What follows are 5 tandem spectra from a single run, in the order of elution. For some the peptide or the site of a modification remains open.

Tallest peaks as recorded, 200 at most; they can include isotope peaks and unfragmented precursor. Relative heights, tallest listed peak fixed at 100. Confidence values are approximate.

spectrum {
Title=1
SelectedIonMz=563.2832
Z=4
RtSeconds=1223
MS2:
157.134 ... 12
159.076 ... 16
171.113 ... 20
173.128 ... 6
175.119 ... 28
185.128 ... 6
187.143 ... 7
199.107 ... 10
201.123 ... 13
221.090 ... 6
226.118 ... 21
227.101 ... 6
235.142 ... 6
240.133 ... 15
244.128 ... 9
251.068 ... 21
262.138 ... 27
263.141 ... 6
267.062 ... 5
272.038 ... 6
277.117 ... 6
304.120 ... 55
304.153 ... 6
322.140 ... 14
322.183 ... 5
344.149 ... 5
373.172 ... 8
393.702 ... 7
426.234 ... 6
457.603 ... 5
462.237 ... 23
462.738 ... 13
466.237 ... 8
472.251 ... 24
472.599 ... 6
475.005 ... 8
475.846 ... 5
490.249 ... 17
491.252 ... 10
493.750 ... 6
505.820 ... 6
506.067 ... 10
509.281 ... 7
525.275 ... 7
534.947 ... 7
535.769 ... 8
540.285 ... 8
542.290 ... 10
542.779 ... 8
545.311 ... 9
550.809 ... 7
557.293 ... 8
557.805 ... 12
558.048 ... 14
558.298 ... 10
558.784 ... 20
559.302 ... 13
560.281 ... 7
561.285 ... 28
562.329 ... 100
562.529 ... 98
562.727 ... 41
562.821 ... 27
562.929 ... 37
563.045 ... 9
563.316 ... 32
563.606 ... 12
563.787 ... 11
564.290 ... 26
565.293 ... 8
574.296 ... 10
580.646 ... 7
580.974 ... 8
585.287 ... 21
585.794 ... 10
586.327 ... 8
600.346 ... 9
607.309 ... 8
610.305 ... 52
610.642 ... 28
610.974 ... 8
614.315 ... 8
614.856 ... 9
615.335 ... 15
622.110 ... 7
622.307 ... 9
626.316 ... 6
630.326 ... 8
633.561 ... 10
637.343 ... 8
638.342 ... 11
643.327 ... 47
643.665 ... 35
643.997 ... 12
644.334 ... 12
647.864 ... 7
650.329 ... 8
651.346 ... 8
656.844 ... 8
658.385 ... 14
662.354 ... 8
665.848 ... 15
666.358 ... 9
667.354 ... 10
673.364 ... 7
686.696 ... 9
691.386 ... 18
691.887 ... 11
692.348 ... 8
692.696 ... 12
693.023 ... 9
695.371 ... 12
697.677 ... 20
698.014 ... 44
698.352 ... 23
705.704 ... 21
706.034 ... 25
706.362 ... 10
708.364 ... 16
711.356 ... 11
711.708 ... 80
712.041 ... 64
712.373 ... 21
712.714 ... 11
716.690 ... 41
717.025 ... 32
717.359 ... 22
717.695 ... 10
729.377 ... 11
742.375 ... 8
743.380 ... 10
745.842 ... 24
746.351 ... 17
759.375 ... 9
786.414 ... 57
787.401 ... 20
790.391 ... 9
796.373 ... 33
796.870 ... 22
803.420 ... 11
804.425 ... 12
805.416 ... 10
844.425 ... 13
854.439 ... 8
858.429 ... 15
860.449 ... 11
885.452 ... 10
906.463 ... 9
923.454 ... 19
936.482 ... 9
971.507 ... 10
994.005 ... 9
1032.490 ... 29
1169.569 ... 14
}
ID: TGYVYRNPEVFHGEKPAER via the M+1 peak
Confidence in the match: 0.95
Theoretical neutral mass: 2248.1025 Da
Order taken from the database: Y5-V10, P16-E18
Ions assigned:
| m/z | ion |
|---|---|
| 159.076 | b2+ |
| 175.119 | y1+ |
| 322.140 | b3+ |
| 393.702 | y7++ |
| 426.234 | int EKPA |
| 462.237 | y8++ |
| 462.738 | y8++ isotope |
| 472.251 | y4+ |
| 535.769 | y9++ |
| 558.784 | precursor-NH3++++ |
| 600.346 | y5+ |
| 610.305 | y15+++ |
| 610.642 | y15+++ isotope |
| 610.974 | y15+++ 2nd isotope |
| 643.327 | y16+++ |
| 643.665 | y16+++ isotope |
| 643.997 | y16+++ 2nd isotope |
| 644.334 | y16+++ 3rd isotope |
| 692.348 | b18+++ |
| 697.677 | y17+++ |
| 698.014 | y17+++ isotope |
| 698.352 | y17+++ 2nd isotope |
| 716.690 | y18+++ |
| 717.025 | y18+++ isotope |
| 717.359 | y18+++ 2nd isotope |
| 717.695 | y18+++ 3rd isotope |
| 729.377 | y6+ |
| 786.414 | y7+ |
| 923.454 | y8+ |

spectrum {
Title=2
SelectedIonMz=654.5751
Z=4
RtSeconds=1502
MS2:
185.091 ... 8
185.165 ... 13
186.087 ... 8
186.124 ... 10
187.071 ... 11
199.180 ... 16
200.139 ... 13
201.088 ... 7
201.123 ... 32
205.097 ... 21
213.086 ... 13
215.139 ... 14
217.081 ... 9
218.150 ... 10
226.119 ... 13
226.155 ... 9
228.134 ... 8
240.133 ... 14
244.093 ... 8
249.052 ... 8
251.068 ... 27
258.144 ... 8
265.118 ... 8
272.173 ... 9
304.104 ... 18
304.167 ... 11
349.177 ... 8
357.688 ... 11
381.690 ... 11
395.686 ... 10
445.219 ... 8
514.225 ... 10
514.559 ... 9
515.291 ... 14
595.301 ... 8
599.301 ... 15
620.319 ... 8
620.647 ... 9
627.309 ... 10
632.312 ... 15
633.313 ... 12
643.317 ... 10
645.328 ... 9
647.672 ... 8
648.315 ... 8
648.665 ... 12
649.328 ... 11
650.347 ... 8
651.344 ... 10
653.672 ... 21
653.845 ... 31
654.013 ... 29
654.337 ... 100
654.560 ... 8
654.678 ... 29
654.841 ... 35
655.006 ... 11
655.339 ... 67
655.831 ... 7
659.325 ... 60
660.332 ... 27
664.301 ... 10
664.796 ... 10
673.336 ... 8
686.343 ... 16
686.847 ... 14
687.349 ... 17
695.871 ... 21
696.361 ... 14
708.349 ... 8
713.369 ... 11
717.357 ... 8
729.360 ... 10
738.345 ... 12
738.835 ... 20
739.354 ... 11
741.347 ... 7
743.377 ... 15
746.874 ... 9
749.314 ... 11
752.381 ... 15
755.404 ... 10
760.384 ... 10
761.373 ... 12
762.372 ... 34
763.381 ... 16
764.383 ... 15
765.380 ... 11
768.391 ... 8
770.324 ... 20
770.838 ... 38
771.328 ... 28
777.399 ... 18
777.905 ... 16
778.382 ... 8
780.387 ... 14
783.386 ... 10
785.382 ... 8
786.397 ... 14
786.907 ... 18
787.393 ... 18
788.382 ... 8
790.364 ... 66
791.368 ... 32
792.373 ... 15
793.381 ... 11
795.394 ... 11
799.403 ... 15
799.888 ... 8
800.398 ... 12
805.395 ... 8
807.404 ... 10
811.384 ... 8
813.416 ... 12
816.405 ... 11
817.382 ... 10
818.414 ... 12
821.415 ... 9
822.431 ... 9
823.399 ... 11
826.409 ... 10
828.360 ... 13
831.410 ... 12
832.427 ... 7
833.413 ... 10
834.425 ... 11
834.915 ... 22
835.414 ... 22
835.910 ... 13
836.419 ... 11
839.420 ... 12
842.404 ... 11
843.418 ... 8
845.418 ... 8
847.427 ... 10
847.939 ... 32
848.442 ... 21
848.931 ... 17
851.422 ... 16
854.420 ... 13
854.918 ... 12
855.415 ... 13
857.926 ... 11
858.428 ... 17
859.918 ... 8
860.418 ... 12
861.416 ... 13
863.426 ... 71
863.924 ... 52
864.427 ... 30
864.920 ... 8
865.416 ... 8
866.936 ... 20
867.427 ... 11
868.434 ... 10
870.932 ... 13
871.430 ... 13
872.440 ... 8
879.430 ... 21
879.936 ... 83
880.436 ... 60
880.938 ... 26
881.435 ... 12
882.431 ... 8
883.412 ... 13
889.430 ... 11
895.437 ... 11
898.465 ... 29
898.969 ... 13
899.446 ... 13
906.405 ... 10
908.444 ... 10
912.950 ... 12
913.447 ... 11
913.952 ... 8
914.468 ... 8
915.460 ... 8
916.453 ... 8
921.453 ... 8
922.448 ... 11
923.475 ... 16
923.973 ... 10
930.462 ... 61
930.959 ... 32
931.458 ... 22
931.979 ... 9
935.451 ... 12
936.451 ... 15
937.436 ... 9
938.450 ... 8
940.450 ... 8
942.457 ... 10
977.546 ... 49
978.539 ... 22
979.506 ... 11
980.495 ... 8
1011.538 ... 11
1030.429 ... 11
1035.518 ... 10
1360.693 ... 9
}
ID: YRPAGNMVGDYAENVPKGSFDKAK via the M+1 peak
Confidence in the match: 0.90
Theoretical neutral mass: 2613.2646 Da
Order taken from the database: Y1-G5, A12-V15, P16-K17, G18-K22
Ions assigned:
| m/z | ion |
|---|---|
| 200.139 | y2-H2O+ |
| 201.123 | y2-NH3+ |
| 218.150 | y2+ |
| 226.119 | int PAG |
| 395.686 | b7++ |
| 445.219 | b8++ |
| 651.344 | y12-H2O++ |
| 659.325 | b6+ |
| 660.332 | b6+ isotope |
| 687.349 | y13-NH3++ |
| 695.871 | y13++ |
| 752.381 | y7+ |
| 762.372 | a7+ |
| 763.381 | a7+ isotope |
| 764.383 | a7+ 2nd isotope |
| 765.380 | a7+ 3rd isotope |
| 768.391 | y14-H2O++ |
| 777.399 | y14++ |
| 777.905 | y14++ isotope |
| 790.364 | b7+ |
| 791.368 | b7+ isotope |
| 792.373 | b7+ 2nd isotope |
| 793.381 | b7+ 3rd isotope |
| 823.399 | b23+++ |
| 826.409 | y15-NH3++ |
| 834.915 | y15++ |
| 835.414 | y15++ isotope |
| 835.910 | y15++ 2nd isotope |
| 836.419 | y15++ 3rd isotope |
| 854.420 | y16-H2O++ |
| 854.918 | y16-H2O++ isotope |
| 855.415 | y16-H2O++ 2nd isotope |
| 863.426 | y16++ |
| 863.924 | y16++ isotope |
| 864.427 | y16++ 2nd isotope |
| 889.430 | b8+ |
| 912.950 | y17++ |
| 913.447 | y17++ isotope |
| 913.952 | y17++ 2nd isotope |
| 977.546 | y9+ |
| 1035.518 | y19++ |

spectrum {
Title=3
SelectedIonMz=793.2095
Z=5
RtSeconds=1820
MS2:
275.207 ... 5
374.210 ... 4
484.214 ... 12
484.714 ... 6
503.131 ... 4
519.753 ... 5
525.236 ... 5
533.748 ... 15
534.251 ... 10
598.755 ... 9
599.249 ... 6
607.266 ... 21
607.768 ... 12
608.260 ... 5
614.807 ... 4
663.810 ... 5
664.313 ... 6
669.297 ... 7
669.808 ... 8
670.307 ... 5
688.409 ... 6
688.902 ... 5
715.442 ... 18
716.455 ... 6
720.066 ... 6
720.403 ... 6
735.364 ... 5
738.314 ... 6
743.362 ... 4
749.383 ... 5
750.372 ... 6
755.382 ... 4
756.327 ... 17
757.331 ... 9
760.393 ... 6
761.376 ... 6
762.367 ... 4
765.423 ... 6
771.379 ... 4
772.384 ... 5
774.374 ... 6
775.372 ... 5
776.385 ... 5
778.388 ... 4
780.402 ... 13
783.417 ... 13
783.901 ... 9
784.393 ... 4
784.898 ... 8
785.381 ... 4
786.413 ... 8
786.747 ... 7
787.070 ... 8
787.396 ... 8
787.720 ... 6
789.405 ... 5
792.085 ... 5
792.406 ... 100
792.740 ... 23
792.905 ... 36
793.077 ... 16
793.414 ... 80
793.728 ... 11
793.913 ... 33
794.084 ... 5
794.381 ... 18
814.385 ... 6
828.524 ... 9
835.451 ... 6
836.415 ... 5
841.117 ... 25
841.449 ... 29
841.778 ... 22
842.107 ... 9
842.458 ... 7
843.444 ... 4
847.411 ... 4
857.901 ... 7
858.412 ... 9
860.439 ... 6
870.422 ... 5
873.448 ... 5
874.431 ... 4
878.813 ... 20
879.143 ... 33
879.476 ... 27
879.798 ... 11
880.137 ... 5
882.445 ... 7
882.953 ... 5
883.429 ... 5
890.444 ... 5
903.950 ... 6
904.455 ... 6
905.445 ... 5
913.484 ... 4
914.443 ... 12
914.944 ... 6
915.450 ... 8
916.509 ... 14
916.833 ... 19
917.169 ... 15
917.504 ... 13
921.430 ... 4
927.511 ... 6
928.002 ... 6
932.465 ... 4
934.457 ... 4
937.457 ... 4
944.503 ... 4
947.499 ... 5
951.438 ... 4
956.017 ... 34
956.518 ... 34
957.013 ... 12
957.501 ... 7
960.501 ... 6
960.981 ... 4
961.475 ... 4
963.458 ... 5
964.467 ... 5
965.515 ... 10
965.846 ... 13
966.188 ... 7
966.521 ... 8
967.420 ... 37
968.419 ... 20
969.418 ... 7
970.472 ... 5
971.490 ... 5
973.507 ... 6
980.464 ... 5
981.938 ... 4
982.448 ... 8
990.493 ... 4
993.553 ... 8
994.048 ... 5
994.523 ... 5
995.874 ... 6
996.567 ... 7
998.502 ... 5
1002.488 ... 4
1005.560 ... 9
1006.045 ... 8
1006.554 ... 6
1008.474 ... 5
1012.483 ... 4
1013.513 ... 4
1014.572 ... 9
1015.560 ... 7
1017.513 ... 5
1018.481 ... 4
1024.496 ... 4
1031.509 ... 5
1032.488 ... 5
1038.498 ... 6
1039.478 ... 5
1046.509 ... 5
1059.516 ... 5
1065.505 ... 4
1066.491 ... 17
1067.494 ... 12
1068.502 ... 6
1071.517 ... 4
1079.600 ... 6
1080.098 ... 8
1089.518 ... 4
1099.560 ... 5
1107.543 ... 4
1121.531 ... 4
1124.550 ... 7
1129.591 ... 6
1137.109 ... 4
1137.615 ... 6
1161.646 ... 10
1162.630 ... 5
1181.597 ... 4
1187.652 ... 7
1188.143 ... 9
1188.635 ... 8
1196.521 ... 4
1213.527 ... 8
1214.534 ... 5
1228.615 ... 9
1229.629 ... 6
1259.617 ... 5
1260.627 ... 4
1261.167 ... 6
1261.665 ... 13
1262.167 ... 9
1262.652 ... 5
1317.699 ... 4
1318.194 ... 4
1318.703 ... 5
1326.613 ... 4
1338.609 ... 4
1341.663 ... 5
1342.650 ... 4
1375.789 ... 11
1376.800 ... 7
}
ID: NGDRPESPNVM[Oxidation]IIFTDGGTHKSSKPYSTVLPTLEKK via the M+2 peak
Confidence in the match: 0.90
Theoretical neutral mass: 3959.0099 Da
Order taken from the database: N1-E6, P8-N9, G17-K24, Y26-V29, P31-E34
Ions assigned:
| m/z | ion |
|---|---|
| 275.207 | y2+ |
| 374.210 | int M[Oxidation]II |
| 484.214 | b9++ |
| 484.714 | b9++ isotope |
| 525.236 | b10-NH3++ |
| 533.748 | b10++ |
| 534.251 | b10++ isotope |
| 598.755 | b11-NH3++ |
| 607.266 | b11++ |
| 607.768 | b11++ isotope |
| 663.810 | b12++ |
| 664.313 | b12++ isotope |
| 669.297 | b6+ |
| 688.409 | y12++ |
| 715.442 | y6+ |
| 720.066 | y20+++ |
| 720.403 | y20+++ isotope |
| 738.314 | b7-H2O+ |
| 756.327 | b7+ |
| 757.331 | b7+ isotope |
| 785.381 | b14-NH3++ |
| 789.405 | precursor-NH3^5 |
| 828.524 | y7+ |
| 841.117 | y23+++ |
| 841.449 | y23+++ isotope |
| 841.778 | y23+++ 2nd isotope |
| 842.107 | y23+++ 3rd isotope |
| 878.813 | y24+++ |
| 879.143 | y24+++ isotope |
| 879.476 | y24+++ 2nd isotope |
| 916.509 | y25+++ |
| 921.430 | b17-H2O++ |
| 965.515 | y26+++ |
| 965.846 | y26+++ isotope |
| 966.188 | y26+++ 2nd isotope |
| 966.521 | y26+++ 3rd isotope |
| 967.420 | b9+ |
| 968.419 | b9+ isotope |
| 969.418 | b9+ 2nd isotope |
| 1038.498 | a10+ |
| 1066.491 | b10+ |
| 1067.494 | b10+ isotope |
| 1068.502 | b10+ 2nd isotope |
| 1079.600 | y20++ |
| 1080.098 | y20++ isotope |
| 1137.109 | y21++ |
| 1137.615 | y21++ isotope |
| 1187.652 | y22++ |
| 1196.521 | b11-NH3+ |
| 1213.527 | b11+ |
| 1214.534 | b11+ isotope |
| 1261.167 | y23++ |
| 1261.665 | y23++ isotope |
| 1262.167 | y23++ 2nd isotope |
| 1317.699 | y24++ |
| 1318.194 | y24++ isotope |
| 1318.703 | y24++ 2nd isotope |
| 1326.613 | b12+ |
| 1341.663 | b25++ |
| 1375.789 | y12+ |
| 1376.800 | y12+ isotope |

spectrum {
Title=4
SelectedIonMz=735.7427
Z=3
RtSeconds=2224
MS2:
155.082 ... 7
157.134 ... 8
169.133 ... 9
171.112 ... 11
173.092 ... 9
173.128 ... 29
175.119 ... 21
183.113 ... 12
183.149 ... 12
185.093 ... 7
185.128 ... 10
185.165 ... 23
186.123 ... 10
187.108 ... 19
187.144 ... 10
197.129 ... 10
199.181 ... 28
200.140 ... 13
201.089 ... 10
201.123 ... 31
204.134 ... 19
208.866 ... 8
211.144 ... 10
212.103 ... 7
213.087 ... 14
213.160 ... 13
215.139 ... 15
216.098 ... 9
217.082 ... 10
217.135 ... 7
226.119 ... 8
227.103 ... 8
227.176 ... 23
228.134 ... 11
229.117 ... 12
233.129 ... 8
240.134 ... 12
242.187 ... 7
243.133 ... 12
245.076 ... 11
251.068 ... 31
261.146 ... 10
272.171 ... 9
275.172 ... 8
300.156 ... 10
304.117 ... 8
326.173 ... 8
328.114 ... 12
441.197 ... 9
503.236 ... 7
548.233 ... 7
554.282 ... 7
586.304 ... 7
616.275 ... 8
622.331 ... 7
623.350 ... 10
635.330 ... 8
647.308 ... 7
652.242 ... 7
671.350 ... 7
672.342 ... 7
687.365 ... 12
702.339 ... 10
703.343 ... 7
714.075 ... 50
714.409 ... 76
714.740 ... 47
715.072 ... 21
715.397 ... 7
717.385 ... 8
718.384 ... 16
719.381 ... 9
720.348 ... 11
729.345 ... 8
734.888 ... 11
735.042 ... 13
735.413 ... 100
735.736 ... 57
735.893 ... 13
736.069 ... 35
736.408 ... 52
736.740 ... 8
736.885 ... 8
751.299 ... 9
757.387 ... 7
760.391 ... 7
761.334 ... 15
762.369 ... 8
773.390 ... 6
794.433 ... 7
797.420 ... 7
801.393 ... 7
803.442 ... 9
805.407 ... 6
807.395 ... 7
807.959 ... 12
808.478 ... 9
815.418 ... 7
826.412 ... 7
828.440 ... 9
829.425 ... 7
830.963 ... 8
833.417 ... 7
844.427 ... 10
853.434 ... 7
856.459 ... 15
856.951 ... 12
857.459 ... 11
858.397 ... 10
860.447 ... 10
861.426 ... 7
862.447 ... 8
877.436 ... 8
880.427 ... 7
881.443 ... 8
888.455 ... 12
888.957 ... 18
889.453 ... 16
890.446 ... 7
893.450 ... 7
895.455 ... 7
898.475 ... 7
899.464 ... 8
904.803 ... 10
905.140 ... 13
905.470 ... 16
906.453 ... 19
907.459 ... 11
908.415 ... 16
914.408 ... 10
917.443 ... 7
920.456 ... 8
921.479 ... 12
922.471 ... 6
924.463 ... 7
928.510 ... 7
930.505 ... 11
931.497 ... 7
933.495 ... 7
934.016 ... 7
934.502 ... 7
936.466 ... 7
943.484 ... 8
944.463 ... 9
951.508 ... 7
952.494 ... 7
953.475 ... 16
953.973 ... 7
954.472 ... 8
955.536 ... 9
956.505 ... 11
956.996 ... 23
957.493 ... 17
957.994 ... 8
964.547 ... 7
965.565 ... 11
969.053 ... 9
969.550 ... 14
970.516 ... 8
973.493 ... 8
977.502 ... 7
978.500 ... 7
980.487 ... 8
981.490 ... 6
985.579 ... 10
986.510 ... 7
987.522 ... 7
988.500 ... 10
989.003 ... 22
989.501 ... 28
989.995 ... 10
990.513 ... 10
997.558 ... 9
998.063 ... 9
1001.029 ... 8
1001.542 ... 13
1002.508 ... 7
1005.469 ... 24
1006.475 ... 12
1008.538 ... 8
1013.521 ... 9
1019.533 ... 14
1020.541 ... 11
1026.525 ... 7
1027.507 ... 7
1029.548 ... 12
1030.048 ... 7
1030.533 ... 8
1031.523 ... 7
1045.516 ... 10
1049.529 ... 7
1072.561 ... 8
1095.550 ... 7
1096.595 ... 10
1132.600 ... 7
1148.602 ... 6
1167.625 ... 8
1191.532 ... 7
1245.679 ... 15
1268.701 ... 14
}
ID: MFLRGDSVILVLRNPM[Oxidation]AAGK via the M+1 peak
Confidence in the match: 0.70
Ions assigned:
| m/z | ion |
|---|---|
| 186.123 | y2-H2O+ |
| 187.108 | y2-NH3+ |
| 204.134 | y2+ |
| 275.172 | y3+ |
| 702.339 | b6-H2O+ |
| 703.343 | b6-H2O+ isotope |
| 714.075 | precursor-CH4SO+++ |
| 714.409 | precursor-CH4SO+++ isotope |
| 714.740 | precursor-CH4SO+++ 2nd isotope |
| 715.072 | precursor-CH4SO+++ 3rd isotope |
| 720.348 | b6+ |
| 807.395 | b7+ |
| 807.959 | b14++ |
| 860.447 | y8+ |
| 888.455 | b8-H2O+ |
| 889.453 | b8-H2O+ isotope |
| 906.453 | b8+ |
| 907.459 | b8+ isotope |
| 921.479 | b16-NH3++ |
| 956.505 | y9-NH3+ |
| 956.996 | b17-NH3++ |
| 957.493 | b17-NH3++ isotope |
| 957.994 | b17-NH3++ 2nd isotope |
| 1001.029 | b18++ |
| 1002.508 | b9-NH3+ |
| 1019.533 | b9+ |
| 1020.541 | b9+ isotope |
| 1029.548 | b19++ |
| 1030.048 | b19++ isotope |
| 1132.600 | b10+ |

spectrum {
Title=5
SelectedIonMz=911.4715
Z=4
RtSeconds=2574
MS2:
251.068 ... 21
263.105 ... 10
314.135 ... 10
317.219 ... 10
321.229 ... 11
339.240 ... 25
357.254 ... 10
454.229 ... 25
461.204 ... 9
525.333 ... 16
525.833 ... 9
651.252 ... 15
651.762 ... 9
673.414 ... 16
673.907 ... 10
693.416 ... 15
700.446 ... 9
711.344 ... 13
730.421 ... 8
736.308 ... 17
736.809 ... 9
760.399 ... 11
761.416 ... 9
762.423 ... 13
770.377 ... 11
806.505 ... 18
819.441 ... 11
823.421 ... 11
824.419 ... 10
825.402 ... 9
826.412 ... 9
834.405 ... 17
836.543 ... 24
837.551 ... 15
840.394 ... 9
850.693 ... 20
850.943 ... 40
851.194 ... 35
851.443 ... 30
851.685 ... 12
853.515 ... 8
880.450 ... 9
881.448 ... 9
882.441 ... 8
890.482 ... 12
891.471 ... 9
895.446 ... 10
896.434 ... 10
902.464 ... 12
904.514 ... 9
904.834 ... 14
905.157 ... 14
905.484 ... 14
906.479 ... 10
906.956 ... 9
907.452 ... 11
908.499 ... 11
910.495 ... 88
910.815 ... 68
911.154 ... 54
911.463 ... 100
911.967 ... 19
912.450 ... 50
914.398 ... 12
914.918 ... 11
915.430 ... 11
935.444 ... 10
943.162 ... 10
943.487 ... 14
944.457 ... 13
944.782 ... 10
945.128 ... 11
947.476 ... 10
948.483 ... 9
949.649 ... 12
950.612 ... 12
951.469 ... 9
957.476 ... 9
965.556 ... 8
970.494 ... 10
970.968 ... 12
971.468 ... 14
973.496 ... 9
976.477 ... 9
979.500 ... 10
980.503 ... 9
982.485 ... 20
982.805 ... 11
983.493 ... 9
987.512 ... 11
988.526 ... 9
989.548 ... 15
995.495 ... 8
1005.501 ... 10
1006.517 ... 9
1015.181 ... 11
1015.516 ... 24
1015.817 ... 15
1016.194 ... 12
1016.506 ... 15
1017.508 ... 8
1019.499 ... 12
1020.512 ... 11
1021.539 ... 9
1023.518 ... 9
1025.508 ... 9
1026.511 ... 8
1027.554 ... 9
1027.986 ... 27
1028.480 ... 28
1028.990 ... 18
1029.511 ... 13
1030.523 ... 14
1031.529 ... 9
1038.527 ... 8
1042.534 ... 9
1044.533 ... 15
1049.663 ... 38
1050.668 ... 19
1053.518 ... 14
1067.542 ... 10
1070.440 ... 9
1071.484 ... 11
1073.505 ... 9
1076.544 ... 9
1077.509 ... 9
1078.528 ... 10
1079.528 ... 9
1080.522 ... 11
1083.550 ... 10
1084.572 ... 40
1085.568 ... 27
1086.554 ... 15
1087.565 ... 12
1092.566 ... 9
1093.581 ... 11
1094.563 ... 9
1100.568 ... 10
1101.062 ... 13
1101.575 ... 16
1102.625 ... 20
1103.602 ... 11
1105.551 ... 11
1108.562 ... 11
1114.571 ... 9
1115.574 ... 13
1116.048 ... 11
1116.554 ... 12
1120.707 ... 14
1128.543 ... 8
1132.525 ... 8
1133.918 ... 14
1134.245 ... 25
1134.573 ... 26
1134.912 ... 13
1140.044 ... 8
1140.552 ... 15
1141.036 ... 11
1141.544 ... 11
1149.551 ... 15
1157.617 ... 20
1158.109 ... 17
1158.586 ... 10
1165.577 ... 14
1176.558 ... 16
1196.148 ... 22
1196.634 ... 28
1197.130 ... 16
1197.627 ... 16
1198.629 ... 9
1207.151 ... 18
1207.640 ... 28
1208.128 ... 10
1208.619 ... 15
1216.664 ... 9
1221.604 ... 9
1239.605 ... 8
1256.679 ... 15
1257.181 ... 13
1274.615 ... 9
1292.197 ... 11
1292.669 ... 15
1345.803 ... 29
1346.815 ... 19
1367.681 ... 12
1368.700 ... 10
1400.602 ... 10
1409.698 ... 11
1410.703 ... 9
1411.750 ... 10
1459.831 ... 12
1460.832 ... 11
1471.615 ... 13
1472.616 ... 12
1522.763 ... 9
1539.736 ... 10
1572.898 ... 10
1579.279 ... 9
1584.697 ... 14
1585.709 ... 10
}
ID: EIPSEFLHEDDQCVAIKDINPQAPVHFLVIPK via the M+1 peak
Confidence in the match: 0.45
Competing matches: EIPSEFLHEDDQCVAIKDIN[+0.9840]PQAPVHFLVIPK - 0.05; EIPSEFLHEDDQ[+0.9840]CVAIKDINPQAPVHFLVIPK - 0.05
Ions assigned (best match):
| m/z | ion |
|---|---|
| 339.240 | y3-H2O+ |
| 357.254 | y3+ |
| 525.333 | y9++ |
| 525.833 | y9++ isotope |
| 673.414 | y12++ |
| 730.421 | y13++ |
| 850.693 | y30++++ |
| 850.943 | y30++++ isotope |
| 851.194 | y30++++ 2nd isotope |
| 851.443 | y30++++ 3rd isotope |
| 906.956 | precursor-NH3++++ |
| 935.444 | b8-H2O+ |
| 1049.663 | y9+ |
| 1050.668 | y9+ isotope |
| 1120.707 | y10+ |
| 1133.918 | y30+++ |
| 1134.245 | y30+++ isotope |
| 1134.573 | y30+++ 2nd isotope |
| 1134.912 | y30+++ 3rd isotope |
| 1140.044 | b20-H2O++ |
| 1140.552 | b20-NH3++ |
| 1345.803 | y12+ |
| 1346.815 | y12+ isotope |
| 1459.831 | y13+ |
| 1460.832 | y13+ isotope |
| 1572.898 | y14+ |

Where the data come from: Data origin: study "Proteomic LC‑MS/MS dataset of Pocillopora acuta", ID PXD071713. Sample origin: Pocillopora acuta. Experimental condition: material: whole larvae (pool of 10); time: planula larva. Enzymatic digestion was performed using trypsin. The instrument was Q Exactive HF, and the fragmentation method was HCD.